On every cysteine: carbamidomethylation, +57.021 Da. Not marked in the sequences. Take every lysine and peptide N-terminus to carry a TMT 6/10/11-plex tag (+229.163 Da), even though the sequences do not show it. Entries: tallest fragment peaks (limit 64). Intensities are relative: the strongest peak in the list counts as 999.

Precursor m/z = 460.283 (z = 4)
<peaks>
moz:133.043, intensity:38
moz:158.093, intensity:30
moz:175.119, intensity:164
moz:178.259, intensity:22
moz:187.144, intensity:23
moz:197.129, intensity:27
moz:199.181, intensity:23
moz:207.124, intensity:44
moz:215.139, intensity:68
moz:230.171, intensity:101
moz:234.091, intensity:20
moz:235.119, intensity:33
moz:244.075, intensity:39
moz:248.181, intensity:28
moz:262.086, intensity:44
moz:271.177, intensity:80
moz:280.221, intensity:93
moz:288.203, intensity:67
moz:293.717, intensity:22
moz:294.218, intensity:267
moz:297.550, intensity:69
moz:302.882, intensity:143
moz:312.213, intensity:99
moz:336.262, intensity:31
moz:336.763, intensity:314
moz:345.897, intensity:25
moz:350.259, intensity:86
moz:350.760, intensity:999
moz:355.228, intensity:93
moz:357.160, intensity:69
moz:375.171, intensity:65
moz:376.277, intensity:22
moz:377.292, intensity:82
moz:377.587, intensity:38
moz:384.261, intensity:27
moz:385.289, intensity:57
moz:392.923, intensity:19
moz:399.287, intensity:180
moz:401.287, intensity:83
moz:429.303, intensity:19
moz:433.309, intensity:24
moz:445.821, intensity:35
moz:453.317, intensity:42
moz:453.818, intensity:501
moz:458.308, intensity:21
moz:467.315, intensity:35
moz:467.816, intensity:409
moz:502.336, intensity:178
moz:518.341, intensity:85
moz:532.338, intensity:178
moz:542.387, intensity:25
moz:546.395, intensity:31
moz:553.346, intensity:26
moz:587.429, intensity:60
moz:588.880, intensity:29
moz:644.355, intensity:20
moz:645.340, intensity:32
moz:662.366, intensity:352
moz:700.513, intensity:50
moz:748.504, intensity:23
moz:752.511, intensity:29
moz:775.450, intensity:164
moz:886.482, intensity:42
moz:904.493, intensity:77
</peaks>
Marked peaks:
350.760	b2++
467.816	b4++
662.366	y5
294.218	b1++
399.287	b3++
502.336	y4
532.338	b5++
175.119	y1
775.450	y6
230.171	whole tag
312.213	b4+++
355.228	b5+++
401.287	y3
271.177	y2-NH3
904.493	y7
357.160	internal LCT-H2O
215.139	internal TL
288.203	y2
375.171	internal LCT
587.429	b1
700.513	b2
262.086	internal CT
207.124	internal PH-CO
886.482	y7-H2O
244.075	internal CT-H2O
133.043	immonium C(cam)
235.119	internal PH
645.340	y5-NH3
158.093	y1-NH3
588.880	b6++
197.129	internal TL-H2O
384.261	y3-NH3
187.144	internal TL-CO
234.091	internal CT-CO
644.355	y5-H2O
392.923	b6+++
Best candidate: KLPHELCTLIR - 99%
Bond coverage: 10 of 10
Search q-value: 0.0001
Observed mass: 1837.103 Da
Order not fixed by the main ion series: none

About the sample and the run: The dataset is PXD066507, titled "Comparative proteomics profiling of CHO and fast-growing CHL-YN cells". Source organism: Cricetulus griseus. Peptides were generated by digestion with trypsin. Fragmentation: HCD; instrument: Orbitrap Fusion Lumos.